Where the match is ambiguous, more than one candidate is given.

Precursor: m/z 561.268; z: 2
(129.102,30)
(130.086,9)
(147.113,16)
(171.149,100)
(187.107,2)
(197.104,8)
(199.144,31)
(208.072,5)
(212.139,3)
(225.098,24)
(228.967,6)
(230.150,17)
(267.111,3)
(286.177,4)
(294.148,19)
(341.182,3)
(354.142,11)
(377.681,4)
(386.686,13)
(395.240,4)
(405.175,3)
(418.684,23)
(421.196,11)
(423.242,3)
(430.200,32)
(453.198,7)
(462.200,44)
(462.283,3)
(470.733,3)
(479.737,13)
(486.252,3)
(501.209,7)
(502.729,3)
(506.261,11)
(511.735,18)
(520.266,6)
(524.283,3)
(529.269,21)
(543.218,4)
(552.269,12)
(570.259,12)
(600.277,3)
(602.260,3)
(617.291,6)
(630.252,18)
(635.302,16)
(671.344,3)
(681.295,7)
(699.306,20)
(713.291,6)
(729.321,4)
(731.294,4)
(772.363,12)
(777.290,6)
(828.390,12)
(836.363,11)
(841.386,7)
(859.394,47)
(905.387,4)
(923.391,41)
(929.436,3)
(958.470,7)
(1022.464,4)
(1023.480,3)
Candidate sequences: {"VVSHEFEM[+15.9949]K": 0.99}
Mods: oxidation on M8 | Intensity explained: 82% | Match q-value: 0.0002 | Order not fixed by the main ion series: F6-E7
Identified fragments: 129.102 y1-H2O, 130.086 y1-NH3, 147.113 y1, 171.149 a2, 187.107 internal VS, 197.104 internal SH-CO, 199.144 b2, 225.098 internal SH, 230.150 y2-CH4SO, 267.111 internal HE, 286.177 b3, 294.148 y2, 354.142 internal SHE, 386.686 y6-CH4SO++, 418.684 y6++, 430.200 y7-CH4SO++, 453.198 y7-H2O++, 462.200 y7++, 479.737 y8-CH4SO++, 501.209 internal SHEF, 502.729 y8-H2O++, 506.261 y4-CH4SO, 511.735 y8++, 529.269 parent-CH4SO++, 543.218 internal HEFE, 570.259 y4, 635.302 y5-CH4SO, 681.295 y5-H2O, 699.306 y5, 772.363 y6-CH4SO, 828.390 b7, 836.363 y6, 859.394 y7-CH4SO, 905.387 y7-H2O, 923.391 y7, 1022.464 y8

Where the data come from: Conditions of this sample: organism: Metallosphaera javensis and Candidatus Micrarchaeota ARM-1; material: whole cells; treatment: co-culture with symbiont ARM-1. The digesting enzyme was trypsin. Recorded with HCD fragmentation (instrument: Orbitrap Exploris 480).